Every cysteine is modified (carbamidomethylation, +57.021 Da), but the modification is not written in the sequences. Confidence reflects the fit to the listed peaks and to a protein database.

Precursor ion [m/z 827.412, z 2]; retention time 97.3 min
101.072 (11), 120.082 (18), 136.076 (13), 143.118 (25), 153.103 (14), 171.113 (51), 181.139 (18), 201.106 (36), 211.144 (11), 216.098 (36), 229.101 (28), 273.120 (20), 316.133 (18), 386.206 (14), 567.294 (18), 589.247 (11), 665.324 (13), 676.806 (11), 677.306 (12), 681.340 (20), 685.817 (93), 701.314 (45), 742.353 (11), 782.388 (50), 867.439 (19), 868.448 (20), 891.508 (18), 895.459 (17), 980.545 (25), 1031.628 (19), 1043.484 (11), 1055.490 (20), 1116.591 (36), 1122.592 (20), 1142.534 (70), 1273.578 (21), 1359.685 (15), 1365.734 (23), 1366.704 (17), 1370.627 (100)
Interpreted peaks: 143.118: a2; 153.103: b2-H2O; 171.113: b2; 181.139: y1; 201.106: PM-CO internal; 211.144: IP internal; 216.098: TN internal; 229.101: PM internal; 273.120: TNG internal; 316.133: PMS internal; 386.206: ITNG internal; 567.294: y6; 589.247: PMSCI internal; 676.806: y13-H2O++; 677.306: y13-NH3++; 681.340: y7; 685.817: y13++; 742.353: y14++; 782.388: y8; 895.459: y9; 1055.490: y10; 1142.534: y11; 1273.578: y12; 1370.627: y13
Match: AVIPMSCITNGSGANR(+6)
Confidence in the match: 99%
Modified residues: a heavy SILAC label on R16; Formula: C60[13C]6H114N22O23S2; Theoretical neutral mass: 1652.8070 Da; Bonds covered: 10 of 15; Protein: Echinoderm microtubule-associated protein-like 4 (EML4, Q9HC35); Location: 76-91; Residues the ladder does not order: A1-V2, G11-N15

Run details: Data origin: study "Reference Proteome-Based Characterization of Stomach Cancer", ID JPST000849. Sample origin: Homo sapiens. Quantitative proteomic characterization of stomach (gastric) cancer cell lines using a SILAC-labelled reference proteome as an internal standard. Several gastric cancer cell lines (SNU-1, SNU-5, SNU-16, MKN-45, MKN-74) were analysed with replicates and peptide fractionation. Sample conditions: strain: SNU-5; material: cells; health: stomach cancer; fraction: fraction 7. Protein digestion was performed with trypsin. Fragmentation: HCD; instrument: Q Exactive.